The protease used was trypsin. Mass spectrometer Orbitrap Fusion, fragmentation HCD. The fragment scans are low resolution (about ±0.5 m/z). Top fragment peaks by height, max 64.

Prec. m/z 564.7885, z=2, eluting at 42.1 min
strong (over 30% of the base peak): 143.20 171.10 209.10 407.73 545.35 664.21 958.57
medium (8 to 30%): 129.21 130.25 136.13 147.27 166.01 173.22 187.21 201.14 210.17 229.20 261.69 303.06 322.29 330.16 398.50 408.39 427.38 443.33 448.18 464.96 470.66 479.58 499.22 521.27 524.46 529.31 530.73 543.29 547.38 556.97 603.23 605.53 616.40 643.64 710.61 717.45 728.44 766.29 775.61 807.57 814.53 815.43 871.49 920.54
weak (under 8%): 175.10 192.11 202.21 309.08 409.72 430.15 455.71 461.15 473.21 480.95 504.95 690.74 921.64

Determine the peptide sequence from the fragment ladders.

A precursor at m/z 564.7885 with charge 2+ means a neutral mass of 1127.562 Da.

From a start of water plus a proton (19.018), the y ions read from the C-terminal end:
y1 147.27: +128.25 = K/Q
y3 448.18: +300.91 = a gap consistent with D + W
y4 545.35: +97.17 = P
y5 616.40: +71.05 = A
y6 717.45: +101.05 = T
y7 814.53: +97.08 = P
y8 871.49: +56.96 = G
y9 958.57: +87.08 = S
Step from the last y ion to MH+: 170.00 = a gap consistent with A + V, or G + L/I

The steps fix [gap 170.00]SGPTAP[gap 300.91](K/Q), where a mass stands for residues that they leave open.

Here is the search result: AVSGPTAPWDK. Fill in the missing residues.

The gap of 170.00 is AV, calculated 170.106.
The gap of 300.91 is WD, calculated 301.106.
The peptide's calculated mass is 1127.561 Da.

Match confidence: 0.99
Fragment assignments: [(129.21, "y1-H2O"), (143.20, "a2"), (147.27, "y1"), (171.10, "b2"), (407.73, "y7++"), (430.15, "y3-H2O"), (448.18, "y3"), (529.31, "y10++"), (545.35, "y4"), (616.40, "y5"), (717.45, "y6"), (814.53, "y7"), (871.49, "y8"), (958.57, "y9")]